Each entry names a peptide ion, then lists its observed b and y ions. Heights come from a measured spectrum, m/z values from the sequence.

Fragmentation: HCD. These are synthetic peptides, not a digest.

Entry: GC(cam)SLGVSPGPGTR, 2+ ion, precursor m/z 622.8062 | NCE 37
  175.119=70 y1
  218.059=170 b2
  292.661=30 y6^2
  305.091=150 b3
  333.188=10 y3
  336.177=20 y7^2
  414.222=20 y9^2
  418.175=20 b4
  430.241=70 y4
  487.262=90 y5
  584.315=679 y6
  671.347=829 y7
  770.416=250 y8
  827.437=999 y9
  940.521=210 y10
  1027.553=300 y11

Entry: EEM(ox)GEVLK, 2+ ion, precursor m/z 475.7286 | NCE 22
  147.113=529 y1
  259.092=130 b2
  260.197=999 y2
  346.686=679 y6^2
  359.265=579 y3
  406.128=40 b3
  411.207=80 y7^2
  488.308=110 y4
  545.329=949 y5
  592.192=20 b5
  691.260=30 b6
  692.365=370 y6
  804.344=20 b7

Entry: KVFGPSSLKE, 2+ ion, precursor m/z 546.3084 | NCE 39
  148.060=266 y1
  228.171=266 b2
  276.155=999 y2
  330.682=67 y6^2
  375.239=133 b3
  389.239=200 y3
  432.261=67 b4
  476.271=133 y4
  660.356=333 y6
  703.377=133 b7
  717.378=466 y7
  816.461=133 b8
  864.446=533 y8
  963.515=133 y9

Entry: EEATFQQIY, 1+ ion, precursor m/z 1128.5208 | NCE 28
  182.081=230 y1
  259.092=180 b2
  295.165=150 y2
  330.130=280 b3
  423.224=190 y3
  431.177=500 b4
  551.282=220 y4
  578.246=350 b5
  698.351=60 y5
  706.304=579 b6
  834.363=999 b7
  947.447=480 b8

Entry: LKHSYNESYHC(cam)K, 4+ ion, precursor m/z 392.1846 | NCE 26
  147.113=70 y1
  190.126=105 b3^2
  222.605=245 y3^2
  233.642=53 b4^2
  242.186=88 b2
  304.136=140 y4^2
  307.143=736 y2
  315.174=88 b5^2
  347.652=280 y5^2
  372.195=70 b6^2
  379.245=88 b3
  396.498=70 y9^3
  412.174=140 y6^2
  420.532=35 b10^3
  436.717=158 b7^2
  442.184=421 y10^3
  444.202=824 y3
  469.195=543 y7^2
  473.875=193 b11^3
  480.233=368 b8^2
  484.882=999 y11^3
  550.727=158 y8^2
  561.764=35 b9^2
  594.243=245 y9^2
  607.266=368 y4
  629.341=53 b5
  630.294=35 b10^2
  662.772=421 y10^2
  694.298=491 y5
  823.340=123 y6
  937.383=123 y7
  959.458=18 b8
  1100.447=18 y8